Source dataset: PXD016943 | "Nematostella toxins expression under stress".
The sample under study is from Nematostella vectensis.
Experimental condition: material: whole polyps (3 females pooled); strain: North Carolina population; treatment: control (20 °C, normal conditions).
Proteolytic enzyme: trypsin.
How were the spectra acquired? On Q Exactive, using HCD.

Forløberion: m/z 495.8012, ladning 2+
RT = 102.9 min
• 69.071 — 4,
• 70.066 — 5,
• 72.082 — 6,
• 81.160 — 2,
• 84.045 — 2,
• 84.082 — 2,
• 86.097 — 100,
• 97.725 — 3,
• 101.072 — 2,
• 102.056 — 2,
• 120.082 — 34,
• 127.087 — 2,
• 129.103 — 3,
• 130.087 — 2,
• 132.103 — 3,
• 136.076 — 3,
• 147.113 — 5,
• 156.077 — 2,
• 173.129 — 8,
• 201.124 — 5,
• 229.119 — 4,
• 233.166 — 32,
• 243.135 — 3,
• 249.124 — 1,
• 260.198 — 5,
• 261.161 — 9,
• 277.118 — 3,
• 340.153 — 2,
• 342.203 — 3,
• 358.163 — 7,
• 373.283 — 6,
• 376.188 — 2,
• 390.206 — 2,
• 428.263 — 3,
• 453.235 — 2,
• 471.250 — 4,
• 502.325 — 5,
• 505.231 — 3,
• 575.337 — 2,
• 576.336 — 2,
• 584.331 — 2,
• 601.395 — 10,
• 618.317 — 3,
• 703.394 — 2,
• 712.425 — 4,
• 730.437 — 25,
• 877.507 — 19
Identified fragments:
147.11 y1
260.20 y2
373.28 y3
502.33 y4
601.40 y5
730.44 y6
877.51 y7
261.16 b2
390.21 b3
618.32 b5
129.10 y1-18
130.09 y1-17
712.43 y6-18
233.17 a2
201.12 internal-EV-28
229.12 internal-EV
243.14 internal-EL
249.12 internal-FE-28
277.12 internal-FE
340.15 internal-EVE-18
342.20 internal-VEL
358.16 internal-EVE
376.19 internal-FEV
471.25 internal-EVEL
505.23 internal-FEVE
72.08 immonium V
84.05 immonium E-18
84.08 immonium K-17
86.10 immonium L/I
102.06 immonium E
120.08 immonium F
Peptide candidates:
#1 IFEVELLK [99%]
Modified residues: none
Calculated monoisotopic mass: 989.5797 Da
Precursor mass error: +8.2 ppm
Explained intensity: 87%
Cleavages seen: 7 of 7
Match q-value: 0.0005
Protein match: peptidylprolyl isomerase (NEMVEDRAFT_v1g28706, A7S7R3)
Position in protein: 117-124
Specificity: one end was not made by the enzyme
Residues whose order the peaks leave open: none